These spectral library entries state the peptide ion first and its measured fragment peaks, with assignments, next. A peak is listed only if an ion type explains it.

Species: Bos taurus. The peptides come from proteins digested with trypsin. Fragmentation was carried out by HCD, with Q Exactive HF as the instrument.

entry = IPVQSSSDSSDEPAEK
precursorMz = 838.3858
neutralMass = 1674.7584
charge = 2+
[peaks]
m=183.149 i=23.2 a2
m=211.145 i=20.1 b2
m=228.137 i=14.9 internal VQ
m=325.187 i=21.9 internal PVQ
m=444.244 i=85.9 y4
m=555.281 i=18.7 y5-H2O
m=674.777 i=23.0 y13-H2O^2
m=781.848 i=100.0 y15^2
m=829.387 i=17.8 parent-H2O^2
m=977.403 i=16.0 y9
m=1103.497 i=19.6 b11
m=1151.479 i=31.7 y11
m=1238.490 i=55.3 y12
m=1349.557 i=27.0 y13-NH3
m=1366.556 i=23.5 y13
m=1465.632 i=21.7 y14
Confidence: very strong

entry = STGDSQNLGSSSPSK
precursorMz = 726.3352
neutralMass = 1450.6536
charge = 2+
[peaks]
m=161.092 i=24.5 a2
m=189.088 i=30.9 b2
m=331.197 i=55.3 y3
m=649.316 i=100.0 y7
m=762.397 i=38.9 y8
m=876.444 i=47.3 y9
m=1004.505 i=23.4 y10
m=1091.540 i=24.3 y11
m=1263.587 i=45.3 y13
Confidence: very strong

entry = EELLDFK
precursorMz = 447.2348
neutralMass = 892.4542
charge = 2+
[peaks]
m=147.113 i=35.7 y1
m=231.098 i=16.7 a2
m=241.082 i=20.5 b2-H2O
m=259.093 i=18.0 b2
m=276.171 i=9.8 y2-H2O
m=294.182 i=100.0 y2
m=318.188 i=11.2 y5^2
m=342.205 i=7.9 internal LLD
m=354.166 i=13.5 b3-H2O
m=409.208 i=62.3 y3
m=522.292 i=49.5 y4
m=635.380 i=32.8 y5
m=746.401 i=18.3 y6-H2O
Confidence: very strong

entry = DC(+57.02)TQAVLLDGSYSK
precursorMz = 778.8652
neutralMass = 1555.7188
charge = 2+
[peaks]
m=147.113 i=21.8 y1
m=248.069 i=14.2 a2
m=276.065 i=39.3 b2
m=301.151 i=10.9 internal TQA
m=377.114 i=12.4 b3
m=541.259 i=30.7 y5
m=576.209 i=33.6 b5
m=632.338 i=17.7 y12-H2O^2
m=656.287 i=28.3 y6
m=675.268 i=19.0 b6
m=769.371 i=44.1 y7
m=882.455 i=100.0 y8
m=981.526 i=66.9 y9
m=1052.567 i=66.3 y10
Confidence: very strong

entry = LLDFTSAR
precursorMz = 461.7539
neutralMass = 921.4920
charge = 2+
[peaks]
m=175.119 i=12.2 y1
m=199.180 i=58.3 a2
m=227.175 i=13.1 b2
m=315.176 i=4.7 y3-H2O
m=342.203 i=6.8 b3
m=434.236 i=11.3 y4
m=581.302 i=35.6 y5
m=696.330 i=100.0 y6
m=809.414 i=23.1 y7
Confidence: very strong